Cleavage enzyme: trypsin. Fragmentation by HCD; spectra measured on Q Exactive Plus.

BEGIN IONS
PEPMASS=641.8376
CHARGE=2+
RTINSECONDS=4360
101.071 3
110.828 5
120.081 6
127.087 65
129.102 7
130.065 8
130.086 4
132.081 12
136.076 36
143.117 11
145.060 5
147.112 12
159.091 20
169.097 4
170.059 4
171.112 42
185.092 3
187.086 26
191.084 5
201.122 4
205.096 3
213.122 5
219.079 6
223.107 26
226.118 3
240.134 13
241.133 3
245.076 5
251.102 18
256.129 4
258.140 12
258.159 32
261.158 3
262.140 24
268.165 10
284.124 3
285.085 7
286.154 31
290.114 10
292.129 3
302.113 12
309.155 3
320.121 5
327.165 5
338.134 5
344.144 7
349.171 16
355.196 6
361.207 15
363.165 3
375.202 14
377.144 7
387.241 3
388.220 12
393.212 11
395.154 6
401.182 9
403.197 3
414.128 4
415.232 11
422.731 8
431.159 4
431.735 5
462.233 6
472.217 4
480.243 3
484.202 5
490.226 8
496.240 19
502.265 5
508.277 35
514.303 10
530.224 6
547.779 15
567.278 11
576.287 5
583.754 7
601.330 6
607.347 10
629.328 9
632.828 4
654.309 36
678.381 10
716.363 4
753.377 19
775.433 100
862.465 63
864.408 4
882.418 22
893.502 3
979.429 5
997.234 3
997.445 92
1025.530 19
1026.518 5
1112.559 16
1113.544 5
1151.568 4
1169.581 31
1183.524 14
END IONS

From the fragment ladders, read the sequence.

The precursor, m/z 641.8376 with charge state 2+, has neutral mass 1281.661 Da.

With water plus a proton (19.018) as the starting point, the y ladder from the C-terminus reads:
y1 147.112: +128.094 = K
y2 262.140: +115.028 = D
y3 361.207: +99.067 = V
y4 508.277: +147.070 = F
y5 607.347: +99.070 = V
y6 678.381: +71.034 = A
y7 775.433: +97.052 = P
y8 862.465: +87.032 = S
y9 1025.530: +163.065 = Y
y10 1112.559: +87.029 = S
y11 1169.581: +57.022 = G
From the end of the y ladder to the whole peptide (MH+): 113.09 = L/I

The match is LGSYSPAVFVDK (calculated mass 1281.661 Da). The mass differences alone cannot distinguish L from I.

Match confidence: confident, 99%
Fragment ions: 775.433 y7; 862.465 y8; 171.112 b2; 136.076 imm(Y); 508.277 y4; 1169.581 y11; 223.107 internal-SY-CO; 262.140 y2; 1025.530 y9; 251.102 internal-SY; 1112.559 y10; 361.207 y3; 547.779 y10-H2O++; 240.134 b3-H2O; 147.112 y1; 388.220 y7++; 415.232 internal-PAVF; 143.117 a2; 678.381 y6; 607.347 y5; 268.165 internal-PAV; 514.303 internal-PAVFV; 629.328 internal-PAVFVD; 490.226 b5-H2O; 422.731 y8-H2O++; 129.102 y1-H2O; 395.154 internal-GSYS; 355.196 internal-SPAV; 120.081 imm(F); 338.134 internal-SYS; 576.287 y11-H2O++; 431.735 y8++; 145.060 internal-GS; 320.121 internal-SYS-H2O; 130.086 y1-NH3; 169.097 internal-PA; 1151.568 y11-H2O; 632.828 parent-H2O++; 256.129 internal-SPA; 403.197 b4-H2O; 185.092 internal-SP